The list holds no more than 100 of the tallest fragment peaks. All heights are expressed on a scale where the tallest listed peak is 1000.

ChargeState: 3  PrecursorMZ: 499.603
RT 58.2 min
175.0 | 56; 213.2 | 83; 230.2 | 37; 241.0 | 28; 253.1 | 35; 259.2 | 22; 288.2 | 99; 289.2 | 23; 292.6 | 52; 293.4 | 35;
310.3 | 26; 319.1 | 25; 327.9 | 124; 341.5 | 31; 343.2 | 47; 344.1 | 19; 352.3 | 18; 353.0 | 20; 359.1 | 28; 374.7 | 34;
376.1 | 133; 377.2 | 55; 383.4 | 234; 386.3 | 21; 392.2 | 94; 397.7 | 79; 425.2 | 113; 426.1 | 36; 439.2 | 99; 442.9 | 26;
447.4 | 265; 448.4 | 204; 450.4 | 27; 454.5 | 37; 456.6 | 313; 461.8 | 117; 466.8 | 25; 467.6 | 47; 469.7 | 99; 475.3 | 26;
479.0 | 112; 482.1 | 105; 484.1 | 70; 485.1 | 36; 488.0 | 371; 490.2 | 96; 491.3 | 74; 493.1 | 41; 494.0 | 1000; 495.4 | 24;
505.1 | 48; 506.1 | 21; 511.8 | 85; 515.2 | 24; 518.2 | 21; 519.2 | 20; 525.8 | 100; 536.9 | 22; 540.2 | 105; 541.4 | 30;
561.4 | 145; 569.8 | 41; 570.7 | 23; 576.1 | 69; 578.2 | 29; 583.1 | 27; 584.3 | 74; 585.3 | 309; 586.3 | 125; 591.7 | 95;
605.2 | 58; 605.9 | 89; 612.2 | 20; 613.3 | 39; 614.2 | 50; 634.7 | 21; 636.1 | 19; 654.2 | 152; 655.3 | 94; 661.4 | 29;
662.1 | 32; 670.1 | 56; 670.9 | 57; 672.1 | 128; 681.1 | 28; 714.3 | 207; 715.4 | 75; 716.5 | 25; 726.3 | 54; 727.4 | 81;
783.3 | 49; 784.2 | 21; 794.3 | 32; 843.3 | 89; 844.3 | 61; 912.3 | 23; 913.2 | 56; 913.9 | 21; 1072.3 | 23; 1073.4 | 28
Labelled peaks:
175.0	y1
288.2	y2
327.9	y5++
343.2	b1
392.2	y6++
425.2	y3
426.1	y3 iso1
456.6	y7++
479.0	b6++
494.0	prec-H2O+++
540.2	y4
541.4	y4 iso1
585.3	b3
586.3	b3 iso1
654.2	y5
714.3	b4
715.4	b4 iso1
783.3	y6
784.2	y6 iso1
843.3	b5
844.3	b5 iso1
912.3	y7
1072.3	b7
Peptide call: [TMT6plex]-LLEEENDHLR, probability 99%
Modifications: a TMT 6/10/11-plex tag on the N-terminus | Chemical formula: C61[13C]4H106N17[15N]O22 | Calculated mass: 1495.7834 Da | Bonds covered: 8 of 9 | Protein: Huntingtin-associated protein 1 (Hap1, O35668) | Species: Mus musculus | Measured neutral mass: 1495.787 Da | Residues whose order the peaks leave open: L2-E3

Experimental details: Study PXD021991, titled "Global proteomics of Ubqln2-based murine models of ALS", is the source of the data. Species in the dataset: Homo sapiens and Mus musculus. Sample details: material: hippocampus; tmt channels: Ubqln2 knockout and wild type littermates mixed; method: TMT10-plex SPS-MS3, Orbitrap Fusion; fraction: 7. Digestion: trypsin. Fragmentation was done with CID. Fragments were measured at unit resolution, so match them within 0.5 m/z.